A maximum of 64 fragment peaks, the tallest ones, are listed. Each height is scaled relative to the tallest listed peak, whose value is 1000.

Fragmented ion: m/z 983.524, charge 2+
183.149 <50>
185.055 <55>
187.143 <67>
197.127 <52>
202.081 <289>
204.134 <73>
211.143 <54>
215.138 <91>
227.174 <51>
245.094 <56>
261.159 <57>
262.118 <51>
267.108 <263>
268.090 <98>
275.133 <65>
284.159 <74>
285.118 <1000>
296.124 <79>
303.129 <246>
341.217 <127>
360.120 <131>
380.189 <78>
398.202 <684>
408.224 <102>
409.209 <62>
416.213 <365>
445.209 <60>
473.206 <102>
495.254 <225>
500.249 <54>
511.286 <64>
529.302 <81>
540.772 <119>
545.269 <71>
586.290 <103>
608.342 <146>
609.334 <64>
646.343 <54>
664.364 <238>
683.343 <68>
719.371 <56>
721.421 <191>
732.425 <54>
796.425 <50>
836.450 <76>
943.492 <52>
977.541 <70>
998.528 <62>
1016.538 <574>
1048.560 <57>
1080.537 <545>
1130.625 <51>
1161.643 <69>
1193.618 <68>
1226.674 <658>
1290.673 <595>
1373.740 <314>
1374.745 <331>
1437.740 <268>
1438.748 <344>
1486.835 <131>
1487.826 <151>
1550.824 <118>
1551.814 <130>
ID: NSTIIFPLPM[Oxidation]DLLSGFGK, secure, 99%
PTMs: oxidation on M10
Matched intensity: 83%
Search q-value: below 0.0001
Measured neutral mass: 1965.033 Da
Residues whose order the peaks leave open: N1-S2, P9-M10, G15-F16, G17-K18
Marked peaks: internal PL-CO (183.149) | b2-NH3 (185.055) | internal TI-CO (187.143) | internal TI-H2O (197.127) | b2 (202.081) | y2 (204.134) | internal PL (211.143) | internal TI (215.138) | internal II (227.174) | internal PM[Oxidation] (245.094) | internal IF (261.159) | internal GFG (262.118) | a3 (275.133) | b3-H2O (285.118) | b3 (303.129) | internal PM[Oxidation]D (360.120) | b4-H2O (398.202) | y4 (408.224) | b4 (416.213) | internal LPM[Oxidation]D (473.206) | y5 (495.254) | b5-H2O (511.286) | b5 (529.302) | y10++ (540.772) | internal PM[Oxidation]DLL (586.290) | y6 (608.342) | internal PLPM[Oxidation]DL (683.343) | y13++ (719.371) | y7 (721.421) | y8 (836.450) | y10-CH4SO (1016.538) | y10 (1080.537) | y11 (1193.618) | y12-CH4SO (1226.674) | y12 (1290.673) | y13-CH4SO (1373.740) | y13-CH4SO iso1 (1374.745) | y13 (1437.740) | y13 iso1 (1438.748) | y14-CH4SO (1486.835) | y14-CH4SO iso1 (1487.826) | y14 (1550.824) | y14 iso1 (1551.814)

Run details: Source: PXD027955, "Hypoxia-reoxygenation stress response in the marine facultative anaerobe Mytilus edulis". The biological source of the sample is Mytilus edulis. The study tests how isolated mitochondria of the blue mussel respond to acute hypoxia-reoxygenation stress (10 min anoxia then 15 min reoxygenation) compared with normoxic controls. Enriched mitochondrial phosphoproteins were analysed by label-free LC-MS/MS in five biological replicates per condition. Experimental condition: material: digestive gland mitochondria; extract: phosphoprotein enrichment; treatment: hypoxia-reoxygenation (10 min anoxia, 15 min reoxygenation). Enzyme used for proteolysis: trypsin. The spectra were recorded on Q Exactive.